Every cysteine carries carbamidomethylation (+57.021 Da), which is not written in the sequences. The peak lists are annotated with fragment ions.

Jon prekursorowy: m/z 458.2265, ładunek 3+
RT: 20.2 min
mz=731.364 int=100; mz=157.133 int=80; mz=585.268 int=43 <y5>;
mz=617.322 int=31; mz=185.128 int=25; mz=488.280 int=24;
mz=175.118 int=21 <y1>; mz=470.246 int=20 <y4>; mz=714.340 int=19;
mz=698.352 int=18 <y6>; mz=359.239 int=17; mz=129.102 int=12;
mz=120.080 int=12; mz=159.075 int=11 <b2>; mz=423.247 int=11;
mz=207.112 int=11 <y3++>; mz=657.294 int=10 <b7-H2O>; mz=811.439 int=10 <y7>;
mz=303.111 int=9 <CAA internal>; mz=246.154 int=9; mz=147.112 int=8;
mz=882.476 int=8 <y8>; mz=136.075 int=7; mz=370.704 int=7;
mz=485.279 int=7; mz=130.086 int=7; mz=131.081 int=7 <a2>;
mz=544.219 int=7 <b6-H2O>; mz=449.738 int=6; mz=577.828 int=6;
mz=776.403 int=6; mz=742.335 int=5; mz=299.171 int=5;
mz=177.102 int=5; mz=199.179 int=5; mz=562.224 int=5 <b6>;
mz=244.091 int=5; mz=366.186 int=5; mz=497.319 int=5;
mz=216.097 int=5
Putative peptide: TGTCAALIN(+0.98)GTHR
Confidence: 0.99
Alternative assignments: none in contention
Chemical formula: C55H93N19O20S
Precursor error: +0.9 ppm
Explained intensity: 29%
Protein match: Adenosine kinase (adk-1, Q93934)
Protein positions: 119-131
Organism: Caenorhabditis elegans
Observed mass: 1371.658 Da
Order taken from the database: T1-G2, T3-A5, T11-H12

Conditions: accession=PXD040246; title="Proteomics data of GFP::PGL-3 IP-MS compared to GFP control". The sample is from Caenorhabditis elegans. The sample: material: embryos; treatment: heat stress (26 °C); extract: GFP-Trap immunoprecipitation. Proteins were proteolysed with trypsin. Peptides were fragmented with HCD and the spectra were recorded on Orbitrap Exploris 480.